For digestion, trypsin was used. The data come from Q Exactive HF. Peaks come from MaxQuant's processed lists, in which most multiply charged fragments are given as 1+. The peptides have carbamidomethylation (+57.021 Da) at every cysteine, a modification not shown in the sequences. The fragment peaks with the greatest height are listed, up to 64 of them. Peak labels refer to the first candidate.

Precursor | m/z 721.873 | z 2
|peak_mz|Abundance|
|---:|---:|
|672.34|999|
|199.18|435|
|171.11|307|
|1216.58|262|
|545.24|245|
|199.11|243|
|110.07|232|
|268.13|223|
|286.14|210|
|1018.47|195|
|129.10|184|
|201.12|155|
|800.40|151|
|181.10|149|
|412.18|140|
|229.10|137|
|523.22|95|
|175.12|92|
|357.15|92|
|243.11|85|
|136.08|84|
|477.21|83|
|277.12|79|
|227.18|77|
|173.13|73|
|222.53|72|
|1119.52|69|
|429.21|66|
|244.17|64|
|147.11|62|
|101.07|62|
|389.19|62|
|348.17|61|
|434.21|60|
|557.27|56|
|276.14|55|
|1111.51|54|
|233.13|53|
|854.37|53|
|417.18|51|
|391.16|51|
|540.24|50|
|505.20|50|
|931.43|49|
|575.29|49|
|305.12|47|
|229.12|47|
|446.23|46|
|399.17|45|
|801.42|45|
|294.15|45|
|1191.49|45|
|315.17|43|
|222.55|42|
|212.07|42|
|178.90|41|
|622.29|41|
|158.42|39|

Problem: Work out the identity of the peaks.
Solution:
Imm-Q 101.07
y1 175.12
a2 199.18
b2 227.18
internal PTS-H2O 268.13
internal PTS 286.14
internal PTSM 417.18
internal PTSMQ 545.24
y5 575.29
y6 672.34
y7 800.40
y8 931.43
y9 1018.47
y10 1119.52
y11 1216.58

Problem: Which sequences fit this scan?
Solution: ILPTSMQPASQNR (prob. 99%)

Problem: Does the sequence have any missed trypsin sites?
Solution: The peptide contains none.